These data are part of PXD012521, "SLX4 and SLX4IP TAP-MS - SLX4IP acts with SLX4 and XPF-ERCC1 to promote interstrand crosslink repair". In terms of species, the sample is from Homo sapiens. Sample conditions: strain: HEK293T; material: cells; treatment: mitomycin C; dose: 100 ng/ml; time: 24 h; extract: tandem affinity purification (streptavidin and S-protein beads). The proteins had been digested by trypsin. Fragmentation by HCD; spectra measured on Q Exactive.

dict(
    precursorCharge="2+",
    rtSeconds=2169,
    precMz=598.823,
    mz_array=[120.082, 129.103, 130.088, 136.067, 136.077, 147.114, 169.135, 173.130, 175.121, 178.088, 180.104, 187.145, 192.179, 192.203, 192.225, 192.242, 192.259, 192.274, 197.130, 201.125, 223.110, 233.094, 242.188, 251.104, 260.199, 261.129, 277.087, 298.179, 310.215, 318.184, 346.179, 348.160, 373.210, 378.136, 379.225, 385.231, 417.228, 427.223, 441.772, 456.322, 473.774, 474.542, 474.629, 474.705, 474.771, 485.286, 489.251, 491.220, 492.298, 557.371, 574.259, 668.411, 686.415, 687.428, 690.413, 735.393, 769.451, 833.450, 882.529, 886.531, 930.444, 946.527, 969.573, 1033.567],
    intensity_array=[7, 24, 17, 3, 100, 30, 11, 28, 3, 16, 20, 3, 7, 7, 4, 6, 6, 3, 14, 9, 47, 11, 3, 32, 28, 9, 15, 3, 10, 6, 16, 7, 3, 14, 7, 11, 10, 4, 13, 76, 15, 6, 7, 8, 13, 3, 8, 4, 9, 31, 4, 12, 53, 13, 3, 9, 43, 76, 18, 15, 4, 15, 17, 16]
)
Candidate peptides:
- YSIM(ox)ETPVLK: 0.99
Chemical formula: C54H89N11O17S | Theoretical neutral mass: 1195.6159 Da | Intensity explained: 78% | Cleavages seen: 8 of 9 | Source protein: Structure-specific endonuclease subunit SLX4 (SLX4, Q8IY92) | Protein positions: 1566-1575 | Protein's organism: Homo sapiens | Observed mass: 1195.631 Da | Peptide ends: one end was not made by the enzyme
Annotation: 147.11 y(1); 260.20 y(2); 456.32 y(4); 557.37 y(5); 686.42 y(6); 833.45 y(7); 417.23 y(7)²⁺; 946.53 y(8); 473.77 y(8)²⁺; 1033.57 y(9); 251.10 b(2); 129.10 y(1)-H2O; 130.09 y(1)-NH3; 242.19 y(2)-H2O; 769.45 y(7)-CH4SO; 385.23 y(7)-CH4SO²⁺; 441.77 y(8)-CH4SO²⁺; 969.57 y(9)-CH4SO; 233.09 b(2)-H2O; 346.18 b(3)-H2O; 223.11 a(2); 169.14 internal PV-CO; 173.13 internal SI-CO; 197.13 internal PV; 201.13 internal SI; 261.13 internal IM(ox); 277.09 internal M(ox)E; 298.18 internal TPV; 310.22 internal PVL; 348.16 internal SIM(ox); 378.14 internal M(ox)ET; 427.22 internal ETPV; 491.22 internal IM(ox)ET; 136.08 Imm-Y